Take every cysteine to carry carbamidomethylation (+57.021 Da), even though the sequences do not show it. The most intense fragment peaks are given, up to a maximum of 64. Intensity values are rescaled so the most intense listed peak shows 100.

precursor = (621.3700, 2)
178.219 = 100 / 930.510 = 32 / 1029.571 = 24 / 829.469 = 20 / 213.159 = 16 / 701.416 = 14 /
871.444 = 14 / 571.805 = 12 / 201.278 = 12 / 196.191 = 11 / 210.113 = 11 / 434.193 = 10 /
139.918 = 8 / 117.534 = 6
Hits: {"VLVTGAGK[GG]GIGR": "90%"}
Precursor mass error: +0.2 ppm; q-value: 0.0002; From protein: L-xylulose reductase (DCXR, Q7Z4W1); Residues: 10-21; Species: Homo sapiens
Ions assigned: b2 = 213.159, y6 = 701.416, y8 = 829.469, y9 = 930.510, y10 = 1029.571

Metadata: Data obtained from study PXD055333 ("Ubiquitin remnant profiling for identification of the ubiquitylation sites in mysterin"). Source organism: Homo sapiens. Recorded for this sample: strain: HEK293T; material: cells; extract: K-ε-GG ubiquitin remnant peptide enrichment. Protease used: trypsin. Precursors were fragmented using HCD; instrument: Orbitrap Fusion Lumos.